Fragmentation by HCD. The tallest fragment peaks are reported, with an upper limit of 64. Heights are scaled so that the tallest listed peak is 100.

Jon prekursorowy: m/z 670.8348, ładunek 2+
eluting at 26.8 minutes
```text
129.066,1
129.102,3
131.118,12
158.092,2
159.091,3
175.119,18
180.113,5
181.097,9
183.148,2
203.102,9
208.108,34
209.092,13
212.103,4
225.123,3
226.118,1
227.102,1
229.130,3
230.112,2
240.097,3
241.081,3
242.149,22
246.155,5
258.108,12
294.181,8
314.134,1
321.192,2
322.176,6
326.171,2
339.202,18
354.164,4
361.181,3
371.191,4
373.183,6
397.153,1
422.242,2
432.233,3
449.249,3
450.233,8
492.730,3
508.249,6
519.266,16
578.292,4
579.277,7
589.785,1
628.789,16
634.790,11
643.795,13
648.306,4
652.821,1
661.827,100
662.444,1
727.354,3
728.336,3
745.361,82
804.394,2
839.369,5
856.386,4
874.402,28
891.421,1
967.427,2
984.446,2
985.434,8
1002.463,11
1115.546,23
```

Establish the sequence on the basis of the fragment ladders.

Since the precursor at m/z 670.8348 has charge 2+, its neutral mass is 1339.655 Da.

y ladder, read from the C-terminal end, beginning with water plus a proton (19.018):
y1 175.119: +156.101 = R
y2 246.155: +71.036 = A
y3 432.233: +186.078 = W
y4 519.266: +87.033 = S
y5 648.306: +129.040 = E
y6 745.361: +97.055 = P
y7 874.402: +129.041 = E
y8 1002.463: +128.061 = Q
y9 1115.546: +113.083 = L/I
Difference between MH+ and the last y ion: 225.12 = tentatively P + Q, order unknown

b-ion ladder, read starting at the N-terminus, from a single proton (1.007):
b2 226.118: +225.111 = tentatively P + Q, order unknown
b3 339.202: +113.084 = L/I

Result: [225.111]LQEPESWAR, incomplete where a mass is shown. Mass does not tell L from I, so L stands for either.

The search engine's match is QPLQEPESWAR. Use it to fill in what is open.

225.111: QP, 225.111 by calculation
Total: 1339.652 Da calculated, 1339.655 Da from the precursor.

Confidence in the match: near certain, 99%
Fragment matches: precursor-H2O++ (661.827), y6 (745.361), b2-H2O (208.108), y7 (874.402), y9 (1115.546), int(LQ) (242.149), b3 (339.202), y1 (175.119), y4 (519.266), b2-NH3 (209.092), int(QE) (258.108), y8 (1002.463), y8-NH3 (985.434), b4-NH3 (450.233), b5-NH3 (579.277), y6++ (373.183), b3-NH3 (322.176), y2 (246.155), y7-H2O (856.386), int(LQE) (371.191), y5 (648.306), b5-H2O (578.292), immonium W (159.091), y8-H2O++ (492.730), y2-NH3 (229.130), y3 (432.233), b4-H2O (449.249), y6-H2O (727.354), int(QE-H2O) (240.097), y6-NH3 (728.336), int(QE-CO) (230.112), y1-NH3 (158.092), b3-H2O (321.192), y8-H2O (984.446), int(EP) (227.102), b2 (226.118), int(PES) (314.134), b8-H2O (891.421)